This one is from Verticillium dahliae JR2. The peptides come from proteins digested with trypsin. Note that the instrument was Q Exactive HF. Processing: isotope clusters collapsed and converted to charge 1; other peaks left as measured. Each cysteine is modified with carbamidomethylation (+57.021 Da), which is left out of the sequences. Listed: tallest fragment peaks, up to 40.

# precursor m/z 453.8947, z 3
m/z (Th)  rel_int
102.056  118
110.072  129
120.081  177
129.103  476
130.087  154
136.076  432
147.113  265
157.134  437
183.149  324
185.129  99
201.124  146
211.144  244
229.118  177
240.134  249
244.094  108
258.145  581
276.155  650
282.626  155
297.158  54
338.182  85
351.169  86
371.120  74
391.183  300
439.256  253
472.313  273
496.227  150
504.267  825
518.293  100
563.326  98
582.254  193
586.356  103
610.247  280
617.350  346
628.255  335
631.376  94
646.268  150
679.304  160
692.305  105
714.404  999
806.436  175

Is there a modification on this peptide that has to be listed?
The answer is no.

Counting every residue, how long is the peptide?
The peptide is 12 residues long.

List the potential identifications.
EKEDGSPLLDEK, probability 99%

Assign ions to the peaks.
714.404 -> y6, 504.267 -> y4, 276.155 -> y2, 258.145 -> b2, 129.103 -> y1-H2O, 617.350 -> y5, 628.255 -> b6-H2O, 183.149 -> PL-CO internal, 391.183 -> y3, 147.113 -> y1, 439.256 -> PLLD internal, 240.134 -> b2-H2O, 211.144 -> PL internal, 229.118 -> LD internal, 130.087 -> y1-NH3, 646.268 -> b6, 201.124 -> LD-CO internal, 102.056 -> a1

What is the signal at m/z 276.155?
Assignment for m/z 276.155: y2, i.e. the last 2 residues (EK), charge 1+.

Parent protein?
HPt domain-containing protein (BJF96_g307, A0A2J8F8H0), residues 114 to 125.

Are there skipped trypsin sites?
1 (after K2).

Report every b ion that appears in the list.
b2 and b6.